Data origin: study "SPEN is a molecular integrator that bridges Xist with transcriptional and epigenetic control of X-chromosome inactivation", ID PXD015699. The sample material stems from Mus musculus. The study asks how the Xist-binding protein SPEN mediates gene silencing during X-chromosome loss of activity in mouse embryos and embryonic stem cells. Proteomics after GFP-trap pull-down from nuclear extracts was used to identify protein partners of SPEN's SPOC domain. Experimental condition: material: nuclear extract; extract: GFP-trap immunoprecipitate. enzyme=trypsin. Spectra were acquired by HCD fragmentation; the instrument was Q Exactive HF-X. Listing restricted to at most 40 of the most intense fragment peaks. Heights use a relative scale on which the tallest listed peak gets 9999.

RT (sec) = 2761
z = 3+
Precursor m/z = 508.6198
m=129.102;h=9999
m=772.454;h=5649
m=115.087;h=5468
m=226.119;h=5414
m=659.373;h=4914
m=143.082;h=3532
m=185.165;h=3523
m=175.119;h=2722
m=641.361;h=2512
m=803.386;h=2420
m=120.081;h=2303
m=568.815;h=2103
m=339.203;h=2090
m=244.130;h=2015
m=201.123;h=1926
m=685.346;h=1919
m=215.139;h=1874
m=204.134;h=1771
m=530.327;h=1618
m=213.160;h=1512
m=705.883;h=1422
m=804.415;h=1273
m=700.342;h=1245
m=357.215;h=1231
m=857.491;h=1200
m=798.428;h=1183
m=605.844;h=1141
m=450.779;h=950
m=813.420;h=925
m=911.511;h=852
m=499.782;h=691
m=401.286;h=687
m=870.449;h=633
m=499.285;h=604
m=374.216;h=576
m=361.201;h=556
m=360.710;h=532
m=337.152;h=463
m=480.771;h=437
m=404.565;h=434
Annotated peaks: 175.119 (y1), 374.216 (y4), 480.771 (y9++), 605.844 (y11++), 641.361 (y12++), 705.883 (y13++), 226.119 (b4++), 360.710 (b6++), 215.139 (a2), 120.081 (F immonium)
ID: LEAHIRVPSFAAGR
Match confidence: high
Alternative assignments: none
Modified residues: none | Chemical formula: C68H110N22O18 | Mass error: +0.5 ppm | Explained intensity: 23% | Bond coverage: 8 of 13 | Source protein: Insulin-like growth factor 2 mRNA-binding protein 3 (Igf2bp3, Q9CPN8) | Location: 488-501